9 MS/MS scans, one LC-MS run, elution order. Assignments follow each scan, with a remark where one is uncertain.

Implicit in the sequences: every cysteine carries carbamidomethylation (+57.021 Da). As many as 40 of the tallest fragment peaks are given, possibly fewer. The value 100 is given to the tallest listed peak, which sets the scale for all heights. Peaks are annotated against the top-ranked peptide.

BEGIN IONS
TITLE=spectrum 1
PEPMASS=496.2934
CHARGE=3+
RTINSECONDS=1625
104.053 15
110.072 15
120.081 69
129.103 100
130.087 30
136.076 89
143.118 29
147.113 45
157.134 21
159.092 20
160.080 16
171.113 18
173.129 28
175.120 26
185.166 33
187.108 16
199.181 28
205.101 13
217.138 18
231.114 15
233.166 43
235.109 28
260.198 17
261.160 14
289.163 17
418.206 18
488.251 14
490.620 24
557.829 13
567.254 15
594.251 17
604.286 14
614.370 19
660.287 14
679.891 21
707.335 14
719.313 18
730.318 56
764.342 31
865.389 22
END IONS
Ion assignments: 147.113 is y1 +K, 260.198 is y2 +I, 557.829 is y11++, 614.370 is y12++ +I, 679.891 is y13++ +M, 129.103 is y1-H2O, 130.087 is y1-NH3, 490.620 is precursor-NH3+++, 104.053 is imm. M
Peptide: KMIAEGALKDAVIK
Est. probability: 90%

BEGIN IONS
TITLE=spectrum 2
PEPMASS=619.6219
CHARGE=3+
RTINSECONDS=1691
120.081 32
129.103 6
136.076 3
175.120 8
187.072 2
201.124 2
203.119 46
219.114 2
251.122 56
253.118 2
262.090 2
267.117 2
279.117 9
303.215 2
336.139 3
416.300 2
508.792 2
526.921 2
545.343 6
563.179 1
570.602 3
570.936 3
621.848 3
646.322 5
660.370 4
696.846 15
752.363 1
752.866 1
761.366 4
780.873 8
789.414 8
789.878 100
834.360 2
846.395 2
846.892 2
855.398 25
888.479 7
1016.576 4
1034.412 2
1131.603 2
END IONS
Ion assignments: 175.120 is y1 +R, 303.215 is y2 +K, 416.300 is y3 +I, 545.343 is y4 +E, 660.370 is y5 +D, 789.414 is y6 +E, 888.479 is y7 +V, 1016.576 is y8 +K, 508.792 is y8++, 1131.603 is y9 +D, 646.322 is y10++ +C, 696.846 is y11++ +T, 761.366 is y12++ +E, 789.878 is y13++ +G, 526.921 is y13+++, 855.398 is y14++ +M, 570.602 is y14+++, 279.117 is b2 +FM, 336.139 is b3 +G, 752.363 is y12-H2O++, 780.873 is y13-H2O++, 846.395 is y14-H2O++, 846.892 is y14-NH3++, 251.122 is a2, 187.072 is int GE, 120.081 is imm. F, 570.936 is y14+++ isotope, 752.866 is y12-H2O++ isotope
Peptide: FMGETCDKVEDEIKR
Est. probability: 99%

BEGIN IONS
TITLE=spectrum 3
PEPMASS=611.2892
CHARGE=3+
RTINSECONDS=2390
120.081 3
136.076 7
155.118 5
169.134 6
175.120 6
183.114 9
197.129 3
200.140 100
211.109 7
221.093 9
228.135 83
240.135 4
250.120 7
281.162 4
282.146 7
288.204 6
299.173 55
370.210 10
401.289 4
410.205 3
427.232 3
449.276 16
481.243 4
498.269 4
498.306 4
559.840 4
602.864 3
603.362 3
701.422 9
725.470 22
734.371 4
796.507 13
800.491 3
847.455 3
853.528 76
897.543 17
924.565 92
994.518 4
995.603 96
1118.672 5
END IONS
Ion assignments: 734.371 is y6, 847.455 is y7 +L, 994.518 is y8 +F, 250.120 is a2, 120.081 is imm. F, 136.076 is imm. Y
Peptide: NYQSDMVFLTDDQKK
Est. probability: 60%

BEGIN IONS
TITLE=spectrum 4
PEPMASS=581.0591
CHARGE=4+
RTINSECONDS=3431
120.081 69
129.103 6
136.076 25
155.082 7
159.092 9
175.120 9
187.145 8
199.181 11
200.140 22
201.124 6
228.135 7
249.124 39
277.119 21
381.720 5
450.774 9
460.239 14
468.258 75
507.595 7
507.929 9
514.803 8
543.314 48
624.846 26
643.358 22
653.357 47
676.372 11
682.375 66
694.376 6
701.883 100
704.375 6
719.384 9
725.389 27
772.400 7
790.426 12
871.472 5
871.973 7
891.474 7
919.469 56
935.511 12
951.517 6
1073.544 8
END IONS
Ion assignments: 175.120 is y1 +R, 450.774 is y8++, 514.803 is y9++ +Q, 543.314 is y10++ +G, 624.846 is y11++ +Y, 653.357 is y12++ +G, 701.883 is y13++ +P, 468.258 is y13+++, 871.472 is y16++ +PLE, 682.375 is y18+++ +FR, 725.389 is y19+++ +E, 277.119 is b2 +FE, 790.426 is b6, 919.469 is b7 +E, 460.239 is b7++, 1073.544 is b9 +PG, 249.124 is a2, 891.474 is a7, 155.082 is int PG, 120.081 is imm. F, 136.076 is imm. Y, 871.973 is y16++ isotope
Peptide: FEFRPLEPGYGQTIGNALRR
Est. probability: 99%

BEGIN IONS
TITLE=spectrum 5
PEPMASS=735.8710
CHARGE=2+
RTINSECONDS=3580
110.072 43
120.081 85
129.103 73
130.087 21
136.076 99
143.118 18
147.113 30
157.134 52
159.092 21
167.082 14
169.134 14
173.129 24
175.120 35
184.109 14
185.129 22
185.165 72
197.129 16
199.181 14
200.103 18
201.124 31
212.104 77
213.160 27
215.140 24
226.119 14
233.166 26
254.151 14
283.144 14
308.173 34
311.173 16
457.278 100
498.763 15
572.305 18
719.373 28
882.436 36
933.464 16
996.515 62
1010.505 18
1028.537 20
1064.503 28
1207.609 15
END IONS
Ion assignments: 175.120 is y1 +R, 933.464 is y8, 1064.503 is y9 +M, 308.173 is b3 +LGH, 143.118 is a2, 110.072 is imm. H, 159.092 is imm. W
Peptide: LGHVMWDLVGMGR
Est. probability: 90%

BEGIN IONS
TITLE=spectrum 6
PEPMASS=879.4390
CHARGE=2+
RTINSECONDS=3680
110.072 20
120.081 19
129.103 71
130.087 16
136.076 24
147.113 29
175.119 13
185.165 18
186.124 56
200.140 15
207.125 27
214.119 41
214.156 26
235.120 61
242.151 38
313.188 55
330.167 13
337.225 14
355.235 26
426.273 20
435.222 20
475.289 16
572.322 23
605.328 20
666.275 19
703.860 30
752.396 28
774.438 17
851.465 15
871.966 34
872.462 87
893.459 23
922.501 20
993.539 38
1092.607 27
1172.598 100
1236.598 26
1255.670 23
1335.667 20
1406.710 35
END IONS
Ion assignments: 147.113 is y1 +K, 435.222 is y5, 605.328 is y7 +GL, 752.396 is y8 +F, 851.465 is y9 +V, 922.501 is y10 +A, 993.539 is y11 +A, 1092.607 is y12 +V, 1255.670 is y13 +Y, 666.275 is b6, 129.103 is y1-H2O, 130.087 is y1-NH3, 186.124 is y2-H2O, 242.151 is int VAA, 120.081 is imm. F, 136.076 is imm. Y
Peptide: DDGSKYVAAVFGLSGSGK
Est. probability: 99%

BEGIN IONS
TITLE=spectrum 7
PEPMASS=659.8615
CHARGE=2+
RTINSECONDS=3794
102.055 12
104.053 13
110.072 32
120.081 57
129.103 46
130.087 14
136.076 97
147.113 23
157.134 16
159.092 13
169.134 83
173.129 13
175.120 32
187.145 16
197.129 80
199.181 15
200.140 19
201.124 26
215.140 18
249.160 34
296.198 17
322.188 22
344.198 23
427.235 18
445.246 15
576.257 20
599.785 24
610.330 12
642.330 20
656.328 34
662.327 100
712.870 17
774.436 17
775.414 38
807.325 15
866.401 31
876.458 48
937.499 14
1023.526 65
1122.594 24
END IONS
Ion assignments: 175.120 is y1 +R, 322.188 is y2 +F, 662.327 is y5 +PEN, 775.414 is y6 +I, 876.458 is y7 +T, 1023.526 is y8 +F, 1122.594 is y9 +V, 610.330 is y10++ +P, 197.129 is b2 +VP, 296.198 is b3 +V, 169.134 is a2, 187.145 is int TI-CO, 215.140 is int TI, 344.198 is int PVF, 445.246 is int PVFT, 102.055 is imm. E, 120.081 is imm. F
Peptide: VPVFTIPENFR
Est. probability: 99%

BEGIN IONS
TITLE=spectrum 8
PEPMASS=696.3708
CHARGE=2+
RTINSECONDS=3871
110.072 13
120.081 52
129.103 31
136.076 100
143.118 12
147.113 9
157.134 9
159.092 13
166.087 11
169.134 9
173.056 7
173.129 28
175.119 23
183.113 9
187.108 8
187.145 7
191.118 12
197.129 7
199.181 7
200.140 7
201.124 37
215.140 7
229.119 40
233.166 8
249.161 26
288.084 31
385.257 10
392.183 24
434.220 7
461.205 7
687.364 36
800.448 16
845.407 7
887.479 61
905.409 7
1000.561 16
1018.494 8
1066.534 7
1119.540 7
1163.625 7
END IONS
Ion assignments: 175.119 is y1 +R, 385.257 is y3 +PL, 687.364 is y6 +GNM, 800.448 is y7 +L, 887.479 is y8 +S, 1000.561 is y9 +I, 1163.625 is y10 +Y, 229.119 is b2 +ID, 392.183 is b3 +Y, 201.124 is a2, 136.076 is imm. Y
Peptide: IDYISLGNMPLR
Est. probability: 99%

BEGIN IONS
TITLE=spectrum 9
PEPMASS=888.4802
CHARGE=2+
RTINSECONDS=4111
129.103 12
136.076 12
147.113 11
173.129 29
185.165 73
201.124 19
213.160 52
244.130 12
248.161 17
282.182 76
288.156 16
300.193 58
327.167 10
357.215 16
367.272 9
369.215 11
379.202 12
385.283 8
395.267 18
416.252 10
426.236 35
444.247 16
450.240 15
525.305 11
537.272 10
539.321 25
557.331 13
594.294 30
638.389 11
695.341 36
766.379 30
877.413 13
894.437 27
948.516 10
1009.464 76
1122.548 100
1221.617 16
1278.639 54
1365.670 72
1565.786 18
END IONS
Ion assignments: 948.516 is y8, 136.076 is imm. Y
Peptide: SAALEAATLYATEVPLR
Est. probability: 60%
Likely co-fragmented peptide: IVSISGVIDQATGSAMTK [z=2] - 147.113 is y1, 213.160 is b2, 248.161 is y2, 300.193 is b3, 379.202 is y3, 450.240 is y4, 537.272 is y5, 557.331 is b6, 594.294 is y6, 695.341 is y7, 766.379 is y8, 894.437 is y9, 1009.464 is y10, 1122.548 is y11, 1221.617 is y12, 1278.639 is y13, 1365.670 is y14, 1565.786 is y16

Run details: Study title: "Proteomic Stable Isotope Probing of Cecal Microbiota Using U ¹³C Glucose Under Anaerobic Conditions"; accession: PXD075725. Recorded for this sample: organism: mouse cecal microbiota; treatment: 100% U-13C glucose labelling; medium: deoxygenated M9 medium with 0.3 g/L sodium thioglycolate; setting: anaerobic incubation. The protein sample was treated with trypsin for digestion. Fragment spectra were generated by HCD and measured on Orbitrap Fusion Lumos.